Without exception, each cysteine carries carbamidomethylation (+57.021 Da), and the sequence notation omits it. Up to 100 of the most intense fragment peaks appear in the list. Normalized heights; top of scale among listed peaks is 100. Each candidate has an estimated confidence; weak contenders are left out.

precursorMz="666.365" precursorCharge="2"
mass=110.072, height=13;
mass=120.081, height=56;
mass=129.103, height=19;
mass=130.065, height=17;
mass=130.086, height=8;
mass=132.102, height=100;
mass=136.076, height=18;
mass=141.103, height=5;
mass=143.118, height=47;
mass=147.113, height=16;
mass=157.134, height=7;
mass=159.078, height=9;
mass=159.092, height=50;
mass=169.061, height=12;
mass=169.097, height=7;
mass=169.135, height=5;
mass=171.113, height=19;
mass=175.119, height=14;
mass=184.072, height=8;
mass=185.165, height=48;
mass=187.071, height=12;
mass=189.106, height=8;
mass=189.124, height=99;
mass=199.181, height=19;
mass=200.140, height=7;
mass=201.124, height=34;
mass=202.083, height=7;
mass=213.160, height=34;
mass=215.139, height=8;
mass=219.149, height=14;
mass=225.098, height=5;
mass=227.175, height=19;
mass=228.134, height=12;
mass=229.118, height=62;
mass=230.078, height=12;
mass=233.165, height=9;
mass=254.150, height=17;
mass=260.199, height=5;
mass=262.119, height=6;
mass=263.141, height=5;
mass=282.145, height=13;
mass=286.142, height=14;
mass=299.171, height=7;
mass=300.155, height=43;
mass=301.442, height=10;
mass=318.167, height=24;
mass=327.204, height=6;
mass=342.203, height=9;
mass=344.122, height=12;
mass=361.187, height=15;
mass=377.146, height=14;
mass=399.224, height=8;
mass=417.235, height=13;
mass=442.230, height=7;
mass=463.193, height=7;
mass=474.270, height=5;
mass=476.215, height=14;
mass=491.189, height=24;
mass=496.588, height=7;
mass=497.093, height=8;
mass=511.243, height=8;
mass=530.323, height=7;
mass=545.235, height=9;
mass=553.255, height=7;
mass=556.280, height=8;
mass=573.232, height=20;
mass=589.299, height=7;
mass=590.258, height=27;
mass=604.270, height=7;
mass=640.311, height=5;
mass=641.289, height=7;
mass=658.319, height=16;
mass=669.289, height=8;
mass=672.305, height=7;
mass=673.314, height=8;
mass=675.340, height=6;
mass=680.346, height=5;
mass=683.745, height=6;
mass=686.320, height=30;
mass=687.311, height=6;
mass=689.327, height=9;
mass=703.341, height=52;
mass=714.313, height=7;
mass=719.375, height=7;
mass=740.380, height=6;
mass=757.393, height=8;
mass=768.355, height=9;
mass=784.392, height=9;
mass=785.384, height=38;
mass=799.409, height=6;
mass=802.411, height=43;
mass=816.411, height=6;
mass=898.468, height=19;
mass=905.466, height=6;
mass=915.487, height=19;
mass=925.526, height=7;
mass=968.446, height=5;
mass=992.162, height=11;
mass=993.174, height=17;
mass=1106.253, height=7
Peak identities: 120.08 = Imm-F, 132.10 = y1, 159.08 = internal EG-CO, 169.06 = internal EG-H2O, 171.11 = y2-H2O, 185.17 = a2, 187.07 = internal EG, 189.12 = y2, 200.14 = internal IN-CO, 201.12 = internal VE-CO, 202.08 = internal ND-CO, 213.16 = b2, 228.13 = internal IN, 229.12 = internal VE, 230.08 = internal ND, 262.12 = internal NF, 286.14 = internal VEG, 300.16 = y3-H2O, 318.17 = y3, 327.20 = b3, 342.20 = internal IVE, 344.12 = internal NDN, 361.19 = internal NFV, 377.15 = internal DNF, 399.22 = y4-H2O, 417.24 = y4, 442.23 = b4, 474.27 = internal NFVI, 476.22 = internal DNFV, 491.19 = internal NDNF, 530.32 = y5, 686.32 = b6-NH3, 703.34 = b6, 785.38 = b7-NH3, 802.41 = b7, 898.47 = b8-NH3
Best candidate: VINDNFVIVEGL [near certain, 99%]
Modified residues: none
Formula: C61H98N14O19
Intensity explained: 57%
Bonds covered: 9 of 11
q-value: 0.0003
Source protein: Glyceraldehyde-3-phosphate dehydrogenase (gapdh, Q5XJ10)
Position in protein: 161-172
Species: Danio rerio
Observed mass: 1330.715 Da
Cleavage: one end was not made by the enzyme

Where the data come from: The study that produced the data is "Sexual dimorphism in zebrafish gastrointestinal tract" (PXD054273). Biological source: Danio rerio. Sample conditions: material: gastrointestinal tract. Peptides were produced with trypsin as the protease. Acquisition: HCD on Q Exactive HF.